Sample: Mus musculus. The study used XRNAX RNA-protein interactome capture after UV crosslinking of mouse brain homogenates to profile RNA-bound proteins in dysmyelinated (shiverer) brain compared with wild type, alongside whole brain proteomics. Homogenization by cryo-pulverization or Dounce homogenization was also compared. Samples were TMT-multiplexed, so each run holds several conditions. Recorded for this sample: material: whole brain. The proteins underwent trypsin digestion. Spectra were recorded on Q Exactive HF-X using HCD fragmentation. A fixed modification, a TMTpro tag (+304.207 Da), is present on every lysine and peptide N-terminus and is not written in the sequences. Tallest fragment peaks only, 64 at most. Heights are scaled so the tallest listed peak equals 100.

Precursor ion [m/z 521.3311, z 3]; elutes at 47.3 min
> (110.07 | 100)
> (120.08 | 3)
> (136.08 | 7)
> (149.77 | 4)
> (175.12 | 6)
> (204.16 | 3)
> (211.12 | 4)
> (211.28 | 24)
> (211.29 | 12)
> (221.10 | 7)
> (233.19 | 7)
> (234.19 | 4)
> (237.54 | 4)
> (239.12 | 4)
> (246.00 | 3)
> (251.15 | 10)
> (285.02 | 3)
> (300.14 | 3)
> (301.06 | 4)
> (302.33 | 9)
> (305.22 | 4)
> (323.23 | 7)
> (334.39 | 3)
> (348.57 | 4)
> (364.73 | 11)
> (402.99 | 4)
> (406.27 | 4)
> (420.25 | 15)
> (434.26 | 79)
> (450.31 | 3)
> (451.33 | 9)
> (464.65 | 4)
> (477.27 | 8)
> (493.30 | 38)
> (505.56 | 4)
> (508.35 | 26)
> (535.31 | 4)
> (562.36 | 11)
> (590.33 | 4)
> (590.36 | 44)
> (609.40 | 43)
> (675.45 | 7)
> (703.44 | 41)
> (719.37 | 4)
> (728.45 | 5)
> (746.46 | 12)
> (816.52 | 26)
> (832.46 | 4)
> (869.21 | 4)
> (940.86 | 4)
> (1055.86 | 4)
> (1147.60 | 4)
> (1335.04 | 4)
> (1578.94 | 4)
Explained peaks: 451.33 (y1 +K); 508.35 (y2 +G); 609.40 (y3 +T); 746.46 (y4 +H); 420.25 (b1 +N[Deamidated]); 477.27 (b2 +G); 590.36 (b3 +L); 703.44 (b4 +I); 816.52 (b5 +L); 728.45 (y4-H2O); 364.73 (y4-H2O 2+); 562.36 (a3); 675.45 (a4); 211.12 (int HT-CO); 239.12 (int HT); 251.15 (int LH); 110.07 (imm. H)
Top hit: N[Deamidated]GLILHTGK, 99%
Modifications: deamidation on N1 | Molecular formula: C58[13C]14H122N14[15N]4O19 | Calculated mass: 1560.9485 Da | Error: +14.7 ppm | Explained intensity: 56% | Cleavages seen: 8 of 8 | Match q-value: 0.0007